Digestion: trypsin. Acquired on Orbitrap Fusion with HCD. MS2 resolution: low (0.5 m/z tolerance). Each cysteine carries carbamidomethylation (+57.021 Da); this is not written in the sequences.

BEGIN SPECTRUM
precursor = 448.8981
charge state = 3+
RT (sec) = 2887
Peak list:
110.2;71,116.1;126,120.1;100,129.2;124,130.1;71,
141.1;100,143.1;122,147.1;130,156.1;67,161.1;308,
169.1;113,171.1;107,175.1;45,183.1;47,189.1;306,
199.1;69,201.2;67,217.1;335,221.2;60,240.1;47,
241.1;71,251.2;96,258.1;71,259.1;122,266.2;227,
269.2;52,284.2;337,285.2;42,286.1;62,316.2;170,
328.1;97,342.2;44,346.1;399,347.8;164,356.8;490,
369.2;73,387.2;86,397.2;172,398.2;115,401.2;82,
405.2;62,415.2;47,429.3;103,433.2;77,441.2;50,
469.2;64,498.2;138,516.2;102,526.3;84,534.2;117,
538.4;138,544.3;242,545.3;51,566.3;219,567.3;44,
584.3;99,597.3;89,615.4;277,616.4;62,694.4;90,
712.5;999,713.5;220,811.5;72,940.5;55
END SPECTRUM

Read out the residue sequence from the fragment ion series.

Precursor m/z 448.8981 at 3+ works out to 1343.672 Da neutral mass.

y-ion series, C-terminus onward, starting at 19.018 (water plus a proton):
y1 147.1: +128.1 = K/Q
y2 284.2: +137.1 = H
y3 397.2: +113.0 = L/I
y4 544.3: +147.1 = F
y5 615.4: +71.1 = A
y6 712.5: +97.1 = P
y7 811.5: +99.0 = V
y8 940.5: +129.0 = E
From: last y ion; to: whole peptide (MH+); difference: 404.2 = unidentified residues

From the N-terminus, the b series, with one proton (1.007) as its origin:
b2 189.1: +188.1 = maybe G + M, or S + T; order not shown
b4 405.2: +216.1 = maybe D + T, or E + S; order not shown
b5 534.2: +129.0 = E

Putting the steps together: [gap 188.1][gap 216.1]EVPAFLH(K/Q). This is not a full sequence. Any L could be I.

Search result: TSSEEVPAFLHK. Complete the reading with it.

TS weighs 188.080, for the gap of 188.1.
SE weighs 216.075, for the gap of 216.1.
Total: 1343.672 Da calculated, 1343.672 Da from the precursor.

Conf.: 99%
Fragment annotation:
ion	m/z
immonium F	120.1
y1-H2O+	129.2
y1+	147.1
a2+	161.1
b2-H2O+	171.1
b2+	189.1
b3-H2O+	258.1
y2-H2O+	266.2
y2+	284.2
y6++	356.8
b4-H2O+	387.2
y3+	397.2
b8++	401.2
b4+	405.2
b5-H2O+	516.2
y4-H2O+ or y9-H2O++	526.3
b5+	534.2
y4+	544.3
y4+ isotope	545.3
y5-H2O+	597.3
y5+	615.4
y5+ isotope	616.4
y6+	712.5
y6+ isotope	713.5
y7+	811.5
y8+	940.5